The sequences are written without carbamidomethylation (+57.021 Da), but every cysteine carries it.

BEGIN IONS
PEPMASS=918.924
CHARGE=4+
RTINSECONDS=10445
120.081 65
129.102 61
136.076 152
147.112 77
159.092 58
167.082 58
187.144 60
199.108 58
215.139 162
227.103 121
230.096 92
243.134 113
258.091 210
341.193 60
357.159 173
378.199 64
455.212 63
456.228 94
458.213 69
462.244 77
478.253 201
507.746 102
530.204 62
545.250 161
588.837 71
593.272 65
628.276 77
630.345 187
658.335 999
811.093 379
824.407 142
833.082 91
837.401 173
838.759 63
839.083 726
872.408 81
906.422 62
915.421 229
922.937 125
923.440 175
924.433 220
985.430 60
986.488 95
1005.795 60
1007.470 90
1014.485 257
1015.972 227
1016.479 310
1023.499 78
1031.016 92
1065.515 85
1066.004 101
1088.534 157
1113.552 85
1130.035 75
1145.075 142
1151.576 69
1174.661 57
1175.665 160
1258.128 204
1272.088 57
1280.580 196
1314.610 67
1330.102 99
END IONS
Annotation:
ion	m/z
y1	147.112
y3	341.193
y4	478.253
y5	593.272
y7	837.401
y8	924.433
y9	1023.499
y10	1151.576
y11	1314.610
y15²⁺	872.408
y16²⁺	922.937
y17²⁺	1015.972
y18²⁺	1065.515
y19²⁺	1130.035
y22²⁺	1280.580
y23²⁺	1330.102
y26³⁺	1005.795
b5	545.250
b6	658.335
b7²⁺	378.199
b8	915.421
b8²⁺	458.213
b9	1014.485
b9²⁺	507.746
b10	1113.552
y1-H2O	129.102
y8-H2O	906.422
y17-NH3²⁺	1007.470
a9	986.488
int PC-CO	230.096
int PC	258.091
int PCV	357.159
int PCVV	456.228
int PCVVGD	628.276
immonium F	120.081
immonium Y	136.076
immonium W	159.092
y16²⁺ 13C	923.440
y17²⁺ 13C	1016.479
Best match: GRMEAIPCVVGDEEVWTSDVQYQVSPFN[+0.9840]HGHK (very high)
PTMs: deamidation on N28 | Monoisotopic mass: 3671.6773 Da | Explained intensity: 62% | Protein's organism: Homo sapiens | Observed mass: 3671.667 Da

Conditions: Derived from Homo sapiens. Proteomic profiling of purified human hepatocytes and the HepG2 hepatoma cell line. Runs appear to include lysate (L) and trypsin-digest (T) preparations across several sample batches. Experimental condition: method: Q Exactive, LC-MS/MS. Enzyme: trypsin. Fragment ions were generated by HCD.